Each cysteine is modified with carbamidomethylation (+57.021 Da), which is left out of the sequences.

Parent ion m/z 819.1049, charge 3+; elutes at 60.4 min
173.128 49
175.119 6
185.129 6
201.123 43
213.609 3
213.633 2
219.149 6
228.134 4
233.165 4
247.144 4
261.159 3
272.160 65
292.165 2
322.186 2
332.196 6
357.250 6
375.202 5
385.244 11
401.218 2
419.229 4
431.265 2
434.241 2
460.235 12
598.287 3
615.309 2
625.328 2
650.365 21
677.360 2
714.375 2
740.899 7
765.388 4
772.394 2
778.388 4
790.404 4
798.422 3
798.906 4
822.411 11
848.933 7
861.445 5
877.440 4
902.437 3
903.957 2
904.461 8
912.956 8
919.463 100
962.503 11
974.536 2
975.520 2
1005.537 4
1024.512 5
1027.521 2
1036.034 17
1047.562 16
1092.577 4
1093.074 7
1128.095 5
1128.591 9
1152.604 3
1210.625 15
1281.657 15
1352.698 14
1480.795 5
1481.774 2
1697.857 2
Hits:
#1 SIAIFVQTDKAAYKPGDTVQFR (prob. 99%)
Molecular formula: C112H175N29O33
Calculated mass: 2454.2907 Da
Backbone bonds with an ion: 17 of 21
Observed mass: 2454.293 Da
Order not shown by the fragments: S1-I2, T8-D9, T18-Q20
Labelled peaks: a2 (173.128); y1 (175.119); int IA (185.129); b2 (201.123); int FV-CO (219.149); int VQ (228.134); int IF-CO (233.165); int FV (247.144); int IF (261.159); b3 (272.160); int YK (292.165); y2 (322.186); int AIF (332.196); a4 (357.250); int FVQ (375.202); b4 (385.244); int AIFV (431.265); int KAAY (434.241); y8(2+) (460.235); int PGDTVQ (598.287); y5 (650.365); y13(2+) (740.899); y6 (765.388); y7 (822.411); y15(2+) (848.933); y8-NH3 (902.437); y16-H2O(2+) (903.957); y16-NH3(2+) (904.461); y16(2+) (912.956); y8 (919.463); y17(2+) (962.503); b9 (975.520); y18-NH3(2+) (1027.521); y18(2+) (1036.034); y9 (1047.562); y19(2+) (1092.577); y19(2+)+i (1093.074); y20(2+) (1128.095); y20(2+)+i (1128.591); y10 (1210.625); y11 (1281.657); y12 (1352.698); y13 (1480.795)

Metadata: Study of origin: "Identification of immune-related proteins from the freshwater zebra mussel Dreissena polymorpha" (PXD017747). Sample source (organism): Dreissena polymorpha. enzyme=trypsin. Measured on Q Exactive HF.